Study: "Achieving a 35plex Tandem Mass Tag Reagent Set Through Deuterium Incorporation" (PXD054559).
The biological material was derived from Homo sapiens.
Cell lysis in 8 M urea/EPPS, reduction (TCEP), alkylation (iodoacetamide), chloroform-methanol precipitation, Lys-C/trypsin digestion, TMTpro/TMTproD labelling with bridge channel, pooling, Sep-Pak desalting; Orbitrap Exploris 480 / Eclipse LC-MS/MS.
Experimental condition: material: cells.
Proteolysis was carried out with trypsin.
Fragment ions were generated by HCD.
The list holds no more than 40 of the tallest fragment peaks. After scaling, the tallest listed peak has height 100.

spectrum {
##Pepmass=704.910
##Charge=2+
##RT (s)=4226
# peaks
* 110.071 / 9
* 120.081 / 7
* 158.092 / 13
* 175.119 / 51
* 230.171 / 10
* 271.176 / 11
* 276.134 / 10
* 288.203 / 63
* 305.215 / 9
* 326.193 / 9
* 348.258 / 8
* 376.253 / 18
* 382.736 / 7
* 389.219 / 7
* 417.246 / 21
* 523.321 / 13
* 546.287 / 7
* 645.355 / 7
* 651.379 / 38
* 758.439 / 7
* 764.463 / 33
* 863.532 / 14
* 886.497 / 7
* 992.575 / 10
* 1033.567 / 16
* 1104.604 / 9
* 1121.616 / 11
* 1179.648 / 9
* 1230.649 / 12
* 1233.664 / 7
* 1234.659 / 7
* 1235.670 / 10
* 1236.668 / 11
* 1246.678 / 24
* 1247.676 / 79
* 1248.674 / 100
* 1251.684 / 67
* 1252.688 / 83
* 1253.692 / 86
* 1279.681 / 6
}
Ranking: {"(tmtpro)-AFQLVEEIR": "high"}
PTMs: a TMTpro tag on the N-terminus; Calculated mass: 1407.8047 Da; Bond coverage: 8 of 8; Protein's organism: Homo sapiens; Observed mass: 1407.805 Da
Ion assignments: y1 +R (175.119), y2 +I (288.203), y3 +E (417.246), y4 +E (546.287), y5 +V (645.355), y6 +L (758.439), y7 +Q (886.497), y8 +F (1033.567), b1 +(tmtpro)-A (376.253), b2 +F (523.321), b3 +Q (651.379), b4 +L (764.463), b5 +V (863.532), b6 +E (992.575), b7 +E (1121.616), y1-NH3 (158.092), y2-NH3 (271.176), a1 (348.258), internal-FQL (389.219), immonium F (120.081), cleaved tag (305.215)